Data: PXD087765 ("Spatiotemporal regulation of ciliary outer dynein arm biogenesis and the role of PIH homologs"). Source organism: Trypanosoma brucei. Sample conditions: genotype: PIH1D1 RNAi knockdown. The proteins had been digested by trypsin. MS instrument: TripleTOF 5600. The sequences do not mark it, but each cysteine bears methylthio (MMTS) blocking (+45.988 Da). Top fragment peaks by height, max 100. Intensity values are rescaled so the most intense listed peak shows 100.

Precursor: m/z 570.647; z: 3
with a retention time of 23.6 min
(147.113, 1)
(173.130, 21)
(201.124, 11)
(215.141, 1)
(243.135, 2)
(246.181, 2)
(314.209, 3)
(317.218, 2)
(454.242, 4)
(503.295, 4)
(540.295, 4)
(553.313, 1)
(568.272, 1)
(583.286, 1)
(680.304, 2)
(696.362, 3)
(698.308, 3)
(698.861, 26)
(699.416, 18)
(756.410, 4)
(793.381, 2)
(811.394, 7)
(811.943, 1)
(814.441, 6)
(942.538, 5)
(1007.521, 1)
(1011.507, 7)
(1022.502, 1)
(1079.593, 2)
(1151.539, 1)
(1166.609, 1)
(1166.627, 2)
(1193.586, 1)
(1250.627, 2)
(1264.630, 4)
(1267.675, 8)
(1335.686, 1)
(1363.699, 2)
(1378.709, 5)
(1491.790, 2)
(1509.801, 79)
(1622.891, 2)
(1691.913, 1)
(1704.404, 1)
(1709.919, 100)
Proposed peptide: SLIETSHKDPVWAVK - very strong
Modified residues: none | Elemental formula: C78H124N20O23 | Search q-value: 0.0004 | Protein: Dynein, putative (Tb11.01.5910, Q382A7) | Organism: Trypanosoma brucei | Residues whose order the peaks leave open: P10-V11
Matched peaks:
ion	m/z
y1	147.113
y2	246.181
y3	317.218
y4	503.295
y6	699.416
y7	814.441
y8	942.538
y9	1079.593
y9^2	540.295
y10	1166.627
y11	1267.675
y12^2	698.861
y13	1509.801
y14	1622.891
y14^2	811.943
b2	201.124
b3	314.209
b9	1011.507
y12-H2O	1378.709
y13-H2O	1491.790
a2	173.130
p	1709.919
internal IE-CO	215.141
internal IE	243.135
internal TSHK	454.242
internal PVWAV	553.313